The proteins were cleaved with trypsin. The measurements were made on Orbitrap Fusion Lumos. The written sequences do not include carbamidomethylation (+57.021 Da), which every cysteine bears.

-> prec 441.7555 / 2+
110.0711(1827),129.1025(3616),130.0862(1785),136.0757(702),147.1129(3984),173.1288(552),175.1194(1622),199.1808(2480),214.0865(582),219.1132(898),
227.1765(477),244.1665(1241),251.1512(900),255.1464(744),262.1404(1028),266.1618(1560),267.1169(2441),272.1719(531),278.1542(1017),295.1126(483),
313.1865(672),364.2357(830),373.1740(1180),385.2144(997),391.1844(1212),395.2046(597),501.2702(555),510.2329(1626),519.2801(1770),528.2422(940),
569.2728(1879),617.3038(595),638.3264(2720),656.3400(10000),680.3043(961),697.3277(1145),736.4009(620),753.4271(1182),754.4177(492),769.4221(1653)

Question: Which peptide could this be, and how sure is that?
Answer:
  LLHKEDK | secure, 99%

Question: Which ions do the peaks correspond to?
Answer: 147.1129 y_1 | 262.1404 y_2 | 391.1844 y_3 | 519.2801 y_4 | 656.3400 y_5 | 769.4221 y_6 | 385.2144 y_6++ | 227.1765 b_2 | 364.2357 b_3 | 736.4009 b_6 | 129.1025 y_1-H2O | 130.0862 y_1-NH3 | 373.1740 y_3-H2O | 501.2702 y_4-H2O | 638.3264 y_5-H2O | 199.1808 a_2 | 251.1512 int LH | 266.1618 int HK | 395.2046 int HKE | 510.2329 int HKED | 110.0711 imm. H

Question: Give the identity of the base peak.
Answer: It is y_5 at m/z 656.3400: the last 5 residues (HKEDK), charge 1+.

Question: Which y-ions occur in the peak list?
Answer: y1, y2, y3, y4, y5 and y6.

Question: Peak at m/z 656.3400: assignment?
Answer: At m/z 656.3400 the ion is y_5, which denotes the last 5 residues (HKEDK), charge 1+.